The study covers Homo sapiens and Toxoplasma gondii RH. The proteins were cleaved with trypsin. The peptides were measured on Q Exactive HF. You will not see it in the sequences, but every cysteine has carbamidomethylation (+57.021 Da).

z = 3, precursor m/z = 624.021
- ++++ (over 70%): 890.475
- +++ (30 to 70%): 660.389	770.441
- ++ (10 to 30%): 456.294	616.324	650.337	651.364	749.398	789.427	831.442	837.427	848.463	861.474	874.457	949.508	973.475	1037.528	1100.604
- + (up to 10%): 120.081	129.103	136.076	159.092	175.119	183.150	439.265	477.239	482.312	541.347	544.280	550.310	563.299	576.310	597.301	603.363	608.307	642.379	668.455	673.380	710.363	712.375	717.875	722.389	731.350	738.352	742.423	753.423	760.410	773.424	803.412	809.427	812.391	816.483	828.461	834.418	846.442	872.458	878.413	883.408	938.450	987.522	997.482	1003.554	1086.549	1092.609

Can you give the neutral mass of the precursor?
1869.041 Da, the result of (m/z minus 1.00728) times 3.

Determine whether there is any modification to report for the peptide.
Negative.

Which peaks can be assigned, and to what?
175.119: y1 +R; 456.294: y4 +PAL; 603.363: y5 +F; 660.389: y6 +G; 789.427: y7 +E; 890.475: y8 +T; 1003.554: y9 +I; 1100.604: y10 +P; 642.379: b6; 770.441: b7 +Q; 848.463: b16²⁺; 439.265: y4-NH3; 872.458: y8-H2O; 753.423: b7-NH3; 120.081: imm(F)

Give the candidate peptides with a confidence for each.
KLVAETQPITEGFPALR 0.99

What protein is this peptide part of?
Translin family protein (TGRH88_046310, A0A7J6JZU7, Toxoplasma gondii), residues 104 to 120.

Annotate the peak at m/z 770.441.
Ion b7 is the peak at m/z 770.441: the first 7 residues (KLVAETQ), charge 1+.

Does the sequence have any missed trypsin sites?
Yes: after K1 (1 in all).

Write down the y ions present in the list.
y1, y4, y5, y6, y7, y8, y9 and y10.